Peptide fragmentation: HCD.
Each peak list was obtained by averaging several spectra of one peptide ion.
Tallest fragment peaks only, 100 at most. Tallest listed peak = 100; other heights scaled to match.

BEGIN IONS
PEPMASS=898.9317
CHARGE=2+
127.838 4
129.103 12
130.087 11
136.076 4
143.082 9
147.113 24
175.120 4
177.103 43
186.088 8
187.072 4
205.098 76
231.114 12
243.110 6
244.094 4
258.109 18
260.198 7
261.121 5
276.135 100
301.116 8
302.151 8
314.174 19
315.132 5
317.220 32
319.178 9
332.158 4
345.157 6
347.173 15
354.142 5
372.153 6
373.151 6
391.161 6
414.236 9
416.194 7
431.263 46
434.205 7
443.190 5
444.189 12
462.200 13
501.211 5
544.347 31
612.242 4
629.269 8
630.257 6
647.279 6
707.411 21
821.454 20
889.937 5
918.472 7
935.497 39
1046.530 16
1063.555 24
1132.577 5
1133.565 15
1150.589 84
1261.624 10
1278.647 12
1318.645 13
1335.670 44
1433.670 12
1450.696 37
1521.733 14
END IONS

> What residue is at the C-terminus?
K, lysine.

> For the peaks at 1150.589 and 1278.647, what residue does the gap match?
The gap amounts to 128.058; the matching residue is glutamine (Q) at residue mass 128.059.

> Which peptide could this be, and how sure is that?
GFAADGQSQNNYLNGLK
Confidence in the match: almost certain, 99%
Alternative assignments: none close

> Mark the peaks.
y1-H2O	129.103
y1-NH3	130.087
Y immonium	136.076
internal-AA	143.082
y1	147.113
a2	177.103
internal-GQ	186.088
internal-AD	187.072
b2	205.098
internal-QN	243.110
internal-ADG	244.094
internal-AAD	258.109
y2	260.198
b3	276.135
internal-DGQ	301.116
internal-AADG	315.132
y3	317.220
a4	319.178
b4	347.173
internal-ADGQ	372.153
y4-NH3	414.236
y4	431.263
a5	434.205
b5-H2O	444.189
b5	462.200
b6-H2O	501.211
y5	544.347
b7-H2O	629.269
b7-NH3	630.257
b7	647.279
y6	707.411
y7	821.454
precursor-H2O(2+)	889.937
y8-NH3	918.472
y8	935.497
y9-NH3	1046.530
y9	1063.555
y10-H2O	1132.577
y10-NH3	1133.565
y10	1150.589
y11-NH3	1261.624
y11	1278.647
y12-NH3	1318.645
y12	1335.670
y13-NH3	1433.670
y13	1450.696
y14	1521.733

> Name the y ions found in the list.
y1, y2, y3, y4, y5, y6, y7, y8, y9, y10, y11, y12, y13 and y14.

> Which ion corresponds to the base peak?
The identity of the m/z 276.135 peak is b3: the first 3 residues (GFA), charge 1+.

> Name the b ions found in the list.
b2, b3, b4, b5 and b7.